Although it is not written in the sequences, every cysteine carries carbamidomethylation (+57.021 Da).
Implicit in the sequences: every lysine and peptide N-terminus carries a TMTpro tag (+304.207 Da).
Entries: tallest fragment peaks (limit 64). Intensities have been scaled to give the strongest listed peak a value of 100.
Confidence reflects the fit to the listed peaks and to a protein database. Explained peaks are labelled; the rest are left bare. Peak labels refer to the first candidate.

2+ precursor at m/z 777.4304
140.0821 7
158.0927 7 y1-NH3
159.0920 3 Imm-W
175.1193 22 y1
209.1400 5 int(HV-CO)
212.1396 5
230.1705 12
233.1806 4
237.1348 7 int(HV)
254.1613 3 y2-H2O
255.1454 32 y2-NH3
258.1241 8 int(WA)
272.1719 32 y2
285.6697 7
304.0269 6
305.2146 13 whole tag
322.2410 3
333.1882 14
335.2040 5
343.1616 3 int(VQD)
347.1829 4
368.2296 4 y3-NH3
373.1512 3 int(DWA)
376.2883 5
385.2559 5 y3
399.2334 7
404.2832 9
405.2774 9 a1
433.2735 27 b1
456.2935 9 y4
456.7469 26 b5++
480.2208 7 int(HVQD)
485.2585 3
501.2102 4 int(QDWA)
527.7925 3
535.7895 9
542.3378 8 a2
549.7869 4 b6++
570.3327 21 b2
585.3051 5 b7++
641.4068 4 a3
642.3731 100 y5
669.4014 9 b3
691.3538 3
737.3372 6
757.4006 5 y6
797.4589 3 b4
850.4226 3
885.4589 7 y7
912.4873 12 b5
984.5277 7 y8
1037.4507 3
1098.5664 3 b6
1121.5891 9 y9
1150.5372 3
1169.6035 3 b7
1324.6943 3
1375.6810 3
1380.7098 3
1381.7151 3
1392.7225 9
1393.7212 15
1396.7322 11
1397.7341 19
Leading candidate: QHVQDWAIPR (99%)
Modifications: only the fixed ones
Formula: C64[13C]7H109N19[15N]2O18
Mass error: +1.8 ppm
Intensity explained: 70%
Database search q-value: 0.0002
From protein: L-gulonolactone oxidase (Gulo, P10867)
Residues: 304-313
Measured neutral mass: 1552.846 Da
Residues the ladder does not order: none

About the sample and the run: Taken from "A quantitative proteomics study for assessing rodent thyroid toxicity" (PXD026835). The biological material was derived from Rattus norvegicus. Tissue lysed in RIPA buffer with inhibitors; SP3 digestion with trypsin; TMTpro 16-plex labelling; two fractions; nano-LC (UltiMate 3000, NanoMate ESI) on Q Exactive HF, top-15 data-dependent acquisition. Recorded for this sample: strain: Wistar (RjHan:WI), male; material: liver; fraction: 1. The peptides result from digestion with trypsin. Acquisition details: instrument Q Exactive HF, fragmentation HCD.